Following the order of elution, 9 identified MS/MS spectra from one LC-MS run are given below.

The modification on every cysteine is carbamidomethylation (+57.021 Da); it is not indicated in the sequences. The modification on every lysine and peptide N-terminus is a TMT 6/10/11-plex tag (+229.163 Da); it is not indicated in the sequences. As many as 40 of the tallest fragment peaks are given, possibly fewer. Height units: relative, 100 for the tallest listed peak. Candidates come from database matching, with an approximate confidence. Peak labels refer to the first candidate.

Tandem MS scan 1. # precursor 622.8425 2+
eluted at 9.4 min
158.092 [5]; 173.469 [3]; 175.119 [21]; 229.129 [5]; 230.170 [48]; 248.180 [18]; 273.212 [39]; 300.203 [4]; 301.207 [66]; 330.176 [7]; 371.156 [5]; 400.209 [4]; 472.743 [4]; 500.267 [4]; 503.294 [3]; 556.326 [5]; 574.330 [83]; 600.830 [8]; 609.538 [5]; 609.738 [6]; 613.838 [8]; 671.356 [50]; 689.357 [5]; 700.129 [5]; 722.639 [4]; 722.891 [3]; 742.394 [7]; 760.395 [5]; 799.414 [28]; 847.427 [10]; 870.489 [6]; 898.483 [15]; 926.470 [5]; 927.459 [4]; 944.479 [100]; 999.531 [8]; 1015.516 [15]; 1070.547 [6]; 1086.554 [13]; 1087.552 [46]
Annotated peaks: 175.12 (y1 +R), 503.29 (y5), 574.33 (y6 +A), 689.36 (y7 +D), 760.40 (y8 +A), 847.43 (y9 +S), 944.48 (y10 +P), 472.74 (y10++), 301.21 (b1 +A), 556.33 (b4 +PSA), 671.36 (b5 +D), 742.39 (b6 +A), 799.41 (b7 +G), 898.48 (b8 +V), 999.53 (b9 +T), 158.09 (y1-NH3), 229.13 (y2-NH3), 330.18 (y3-NH3), 926.47 (y10-H2O), 927.46 (y10-NH3), 273.21 (a1), 870.49 (a8), 613.84 (precursor-H2O++), 371.16 (internal PSAD), 230.17 (whole tag)
Best match: APSADAGVTAR [high]
PTMs: only the fixed ones | Calculated monoisotopic mass: 1243.6724 Da | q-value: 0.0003 | Species: Chaetomium thermophilum

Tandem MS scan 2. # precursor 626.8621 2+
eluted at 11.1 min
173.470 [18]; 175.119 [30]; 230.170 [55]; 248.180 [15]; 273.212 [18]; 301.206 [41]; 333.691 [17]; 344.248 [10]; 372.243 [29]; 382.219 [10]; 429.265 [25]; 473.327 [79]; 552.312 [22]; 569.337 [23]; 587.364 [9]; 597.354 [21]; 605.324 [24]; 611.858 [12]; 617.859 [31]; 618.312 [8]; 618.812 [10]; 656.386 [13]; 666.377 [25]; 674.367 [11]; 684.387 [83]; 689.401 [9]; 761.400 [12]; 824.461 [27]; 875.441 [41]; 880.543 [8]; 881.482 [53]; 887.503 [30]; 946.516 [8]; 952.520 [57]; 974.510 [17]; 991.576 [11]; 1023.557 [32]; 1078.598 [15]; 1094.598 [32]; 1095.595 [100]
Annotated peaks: 175.12 (y1 +R), 569.34 (y5), 824.46 (y8 +PAS), 881.48 (y9 +G), 952.52 (y10 +A), 301.21 (b1 +A), 372.24 (b2 +A), 429.27 (b3 +G), 597.35 (b5 +PA), 684.39 (b6 +S), 991.58 (b9 +PPI), 1078.60 (b10 +S), 552.31 (y5-NH3), 666.38 (b6-H2O), 273.21 (a1), 344.25 (a2), 617.86 (precursor-H2O++), 230.17 (whole tag)
Best match: AAGPASPPISR [high]
PTMs: only the fixed ones | Calculated monoisotopic mass: 1251.7138 Da | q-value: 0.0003 | Species: Chaetomium thermophilum

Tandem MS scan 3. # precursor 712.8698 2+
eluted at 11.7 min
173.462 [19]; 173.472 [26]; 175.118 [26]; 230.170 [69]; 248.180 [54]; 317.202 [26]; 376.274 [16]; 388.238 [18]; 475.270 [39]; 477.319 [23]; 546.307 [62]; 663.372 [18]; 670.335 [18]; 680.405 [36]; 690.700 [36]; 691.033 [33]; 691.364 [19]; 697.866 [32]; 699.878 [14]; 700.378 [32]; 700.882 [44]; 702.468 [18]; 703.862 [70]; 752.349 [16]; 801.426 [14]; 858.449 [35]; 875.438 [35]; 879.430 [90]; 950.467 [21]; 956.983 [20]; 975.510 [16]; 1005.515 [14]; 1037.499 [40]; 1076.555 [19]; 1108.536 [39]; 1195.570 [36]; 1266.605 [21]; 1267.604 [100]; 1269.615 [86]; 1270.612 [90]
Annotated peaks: 175.12 (y1 +R), 879.43 (y9), 950.47 (y10 +A), 1037.50 (y11 +S), 1108.54 (y12 +A), 317.20 (b1 +S), 388.24 (b2 +A), 475.27 (b3 +S), 546.31 (b4 +A), 801.43 (b7 +PAS), 858.45 (b8 +G), 1005.52 (b9 +F), 1076.56 (b10 +A), 703.86 (precursor-H2O++), 230.17 (whole tag)
Best match: SASAPASGFASSR [high]
PTMs: only the fixed ones | Calculated monoisotopic mass: 1423.7258 Da | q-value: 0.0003 | Species: Chaetomium thermophilum

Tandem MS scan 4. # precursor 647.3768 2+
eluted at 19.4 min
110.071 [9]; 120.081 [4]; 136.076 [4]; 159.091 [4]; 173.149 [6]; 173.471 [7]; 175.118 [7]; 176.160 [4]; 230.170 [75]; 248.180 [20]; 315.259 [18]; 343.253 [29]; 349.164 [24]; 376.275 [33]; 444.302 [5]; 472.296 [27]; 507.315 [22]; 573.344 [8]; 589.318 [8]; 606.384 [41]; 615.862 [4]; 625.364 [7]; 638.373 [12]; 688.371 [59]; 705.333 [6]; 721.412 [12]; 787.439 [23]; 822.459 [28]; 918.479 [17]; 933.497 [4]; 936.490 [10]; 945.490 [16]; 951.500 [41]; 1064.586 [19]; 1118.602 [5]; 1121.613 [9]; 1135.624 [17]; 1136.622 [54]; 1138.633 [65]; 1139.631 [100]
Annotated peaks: 376.28 (y1 +K), 507.32 (y2 +M), 606.38 (y3 +V), 721.41 (y4 +D), 822.46 (y5 +T), 951.50 (y6 +E), 343.25 (b1 +I), 472.30 (b2 +E), 573.34 (b3 +T), 688.37 (b4 +D), 787.44 (b5 +V), 918.48 (b6 +M), 933.50 (y6-H2O), 315.26 (a1), 444.30 (a2), 638.37 (precursor-H2O++), 230.17 (whole tag)
Best match: IETDVMK [high]
PTMs: only the fixed ones | Calculated monoisotopic mass: 1292.7416 Da | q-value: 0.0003 | Species: Chaetomium thermophilum

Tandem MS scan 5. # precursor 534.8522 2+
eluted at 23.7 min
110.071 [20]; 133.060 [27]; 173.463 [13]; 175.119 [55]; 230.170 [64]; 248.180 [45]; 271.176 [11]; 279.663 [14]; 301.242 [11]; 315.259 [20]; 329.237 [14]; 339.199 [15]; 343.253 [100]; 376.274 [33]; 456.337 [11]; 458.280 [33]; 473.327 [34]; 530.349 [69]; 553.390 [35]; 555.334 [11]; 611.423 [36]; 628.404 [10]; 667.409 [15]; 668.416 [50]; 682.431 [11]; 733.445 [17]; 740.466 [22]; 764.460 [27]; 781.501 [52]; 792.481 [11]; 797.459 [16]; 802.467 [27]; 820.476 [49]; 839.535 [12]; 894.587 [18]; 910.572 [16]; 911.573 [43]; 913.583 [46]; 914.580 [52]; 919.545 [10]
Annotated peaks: 175.12 (y1 +R), 611.42 (y5), 740.47 (y6 +E), 329.24 (b1 +V), 458.28 (b2 +E), 555.33 (b3 +P), 668.42 (b4 +I), 781.50 (b5 +L), 894.59 (b6 +L), 271.18 (y2-NH3), 301.24 (a1), 230.17 (whole tag)
Best match: VEPILLR [high]
PTMs: only the fixed ones | Calculated monoisotopic mass: 1067.6906 Da | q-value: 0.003 | Species: Chaetomium thermophilum

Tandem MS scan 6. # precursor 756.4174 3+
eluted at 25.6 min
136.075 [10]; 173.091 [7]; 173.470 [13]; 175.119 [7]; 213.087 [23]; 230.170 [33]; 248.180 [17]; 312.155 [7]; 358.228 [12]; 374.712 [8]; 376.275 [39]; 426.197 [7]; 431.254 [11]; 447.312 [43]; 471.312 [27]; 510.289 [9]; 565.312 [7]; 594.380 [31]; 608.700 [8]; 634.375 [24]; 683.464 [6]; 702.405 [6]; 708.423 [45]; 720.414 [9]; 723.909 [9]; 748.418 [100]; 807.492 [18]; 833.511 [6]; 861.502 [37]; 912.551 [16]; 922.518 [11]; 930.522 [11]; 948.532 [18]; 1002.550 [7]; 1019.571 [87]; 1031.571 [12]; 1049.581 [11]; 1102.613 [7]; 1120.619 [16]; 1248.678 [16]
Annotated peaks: 376.28 (y1 +K), 447.31 (y2 +A), 594.38 (y3 +F), 708.42 (y4 +N), 807.49 (y5 +V), 922.52 (y6 +D), 1019.57 (y7 +P), 510.29 (y7++), 358.23 (b1 +Q), 471.31 (b2 +I), 634.38 (b3 +Y), 748.42 (b4 +N), 861.50 (b5 +I), 948.53 (b6 +S), 1049.58 (b7 +T), 1120.62 (b8 +A), 1248.68 (b9 +Q), 1002.55 (y7-NH3), 565.31 (y8-H2O++), 930.52 (b6-H2O), 1031.57 (b7-H2O), 1102.61 (b8-H2O), 833.51 (a5), 173.09 (internal TA), 213.09 (internal PD), 312.16 (internal PDV), 426.20 (internal PDVN), 136.08 (Y immonium), 230.17 (whole tag)
Best match: QIYNISTAQPDVNFAK [high]
PTMs: only the fixed ones | Calculated monoisotopic mass: 2266.2363 Da | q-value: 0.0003 | Species: Chaetomium thermophilum

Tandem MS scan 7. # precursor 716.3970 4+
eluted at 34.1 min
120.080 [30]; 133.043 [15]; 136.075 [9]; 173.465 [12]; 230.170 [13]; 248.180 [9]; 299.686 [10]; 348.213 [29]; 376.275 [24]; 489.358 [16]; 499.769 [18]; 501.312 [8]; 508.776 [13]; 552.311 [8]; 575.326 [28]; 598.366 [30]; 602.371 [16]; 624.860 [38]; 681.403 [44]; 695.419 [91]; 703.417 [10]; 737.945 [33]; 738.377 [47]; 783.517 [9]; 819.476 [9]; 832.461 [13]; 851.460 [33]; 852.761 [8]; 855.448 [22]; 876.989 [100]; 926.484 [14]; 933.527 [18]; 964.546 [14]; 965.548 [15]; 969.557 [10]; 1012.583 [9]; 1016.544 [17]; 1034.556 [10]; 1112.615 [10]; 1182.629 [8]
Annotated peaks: 501.31 (y5), 598.37 (y6 +P), 299.69 (y6++), 695.42 (y7 +P), 348.21 (y7++), 855.45 (y8 +C), 926.48 (y9 +A), 783.52 (b5), 1012.58 (b8 +GGD), 575.33 (b9++ +H), 624.86 (b10++ +V), 681.40 (b11++ +L), 737.95 (b12++ +L), 819.48 (b13++ +Y), 876.99 (b14++ +D), 933.53 (b15++ +L), 133.04 (C(cam) immonium), 136.08 (Y immonium), 230.17 (whole tag)
Best match: LLVLDGGDHVLLYDLAACPPGLVGR [high]
PTMs: only the fixed ones | Calculated monoisotopic mass: 2861.5676 Da | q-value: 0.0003 | Species: Chaetomium thermophilum

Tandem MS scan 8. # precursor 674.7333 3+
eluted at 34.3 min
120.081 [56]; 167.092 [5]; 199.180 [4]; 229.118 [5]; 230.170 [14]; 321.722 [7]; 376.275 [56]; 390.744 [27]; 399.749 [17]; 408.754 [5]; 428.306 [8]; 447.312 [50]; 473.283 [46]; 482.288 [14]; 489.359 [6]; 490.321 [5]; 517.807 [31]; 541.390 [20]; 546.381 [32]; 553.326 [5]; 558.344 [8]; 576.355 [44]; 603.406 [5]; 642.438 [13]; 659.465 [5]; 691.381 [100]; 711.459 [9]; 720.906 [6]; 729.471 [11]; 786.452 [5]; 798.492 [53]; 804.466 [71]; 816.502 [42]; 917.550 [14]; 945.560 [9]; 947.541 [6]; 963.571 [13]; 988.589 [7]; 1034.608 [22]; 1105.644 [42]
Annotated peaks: 376.28 (y1 +K), 447.31 (y2 +A), 576.36 (y3 +E), 691.38 (y4 +D), 804.47 (y5 +I), 917.55 (y6 +I), 988.59 (y7 +A), 428.31 (b2 +VV), 541.39 (b3 +I), 642.44 (b4 +T), 729.47 (b5 +S), 816.50 (b6 +S), 963.57 (b7 +F), 1034.61 (b8 +A), 1105.64 (b9 +A), 558.34 (y3-H2O), 786.45 (y5-H2O), 711.46 (b5-H2O), 798.49 (b6-H2O), 945.56 (b7-H2O), 229.12 (internal ID), 120.08 (F immonium), 230.17 (whole tag)
Best match: VVITSSFAAIIDEAK [high]
PTMs: only the fixed ones | Calculated monoisotopic mass: 2021.1814 Da | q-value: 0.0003 | Species: Chaetomium thermophilum

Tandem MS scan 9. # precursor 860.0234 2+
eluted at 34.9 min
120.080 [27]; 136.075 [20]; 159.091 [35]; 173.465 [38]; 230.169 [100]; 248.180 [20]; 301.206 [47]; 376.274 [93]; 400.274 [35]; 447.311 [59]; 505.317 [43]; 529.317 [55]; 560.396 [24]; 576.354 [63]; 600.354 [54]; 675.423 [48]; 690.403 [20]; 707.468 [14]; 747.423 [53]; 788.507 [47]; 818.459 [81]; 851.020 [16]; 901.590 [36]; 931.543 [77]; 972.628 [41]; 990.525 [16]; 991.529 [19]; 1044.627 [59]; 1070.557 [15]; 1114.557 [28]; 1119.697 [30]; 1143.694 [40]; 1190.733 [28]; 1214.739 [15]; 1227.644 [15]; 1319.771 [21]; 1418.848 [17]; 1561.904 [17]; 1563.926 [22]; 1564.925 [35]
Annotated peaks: 376.27 (y1 +K), 505.32 (y2 +E), 576.35 (y3 +A), 675.42 (y4 +V), 788.51 (y5 +L), 901.59 (y6 +L), 972.63 (y7 +A), 1119.70 (y8 +F), 1190.73 (y9 +A), 1319.77 (y10 +E), 1418.85 (y11 +V), 301.21 (b1 +A), 400.27 (b2 +V), 529.32 (b3 +E), 600.35 (b4 +A), 747.42 (b5 +F), 818.46 (b6 +A), 931.54 (b7 +L), 1044.63 (b8 +L), 1143.69 (b9 +V), 1214.74 (b10 +A), 851.02 (precursor-H2O++), 120.08 (F immonium), 230.17 (whole tag)
Best match: AVEAFALLVAEK [high]
PTMs: only the fixed ones | Calculated monoisotopic mass: 1718.0384 Da | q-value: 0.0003 | Species: Chaetomium thermophilum
Likely co-fragmented peptide: ISM[+15.9949]LWNWNTIDSCFIAK, 3+, precursor 858.45. Ions: 447.31 (y2), 560.40 (y3), 690.40 (b4), 707.47 (y4), 990.53 (b6)

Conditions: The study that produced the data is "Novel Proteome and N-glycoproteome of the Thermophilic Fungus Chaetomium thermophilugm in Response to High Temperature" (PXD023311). Sample source (organism): Thermochaetoides thermophila. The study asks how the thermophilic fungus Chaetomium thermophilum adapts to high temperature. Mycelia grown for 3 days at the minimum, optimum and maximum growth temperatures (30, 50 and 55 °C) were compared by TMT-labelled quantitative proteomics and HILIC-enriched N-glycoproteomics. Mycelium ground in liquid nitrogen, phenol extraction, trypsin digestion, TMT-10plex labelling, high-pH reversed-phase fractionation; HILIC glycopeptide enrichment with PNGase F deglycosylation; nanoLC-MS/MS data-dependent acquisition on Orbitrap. Cleaved with trypsin. Spectra from Q Exactive Plus, fragmentation method HCD.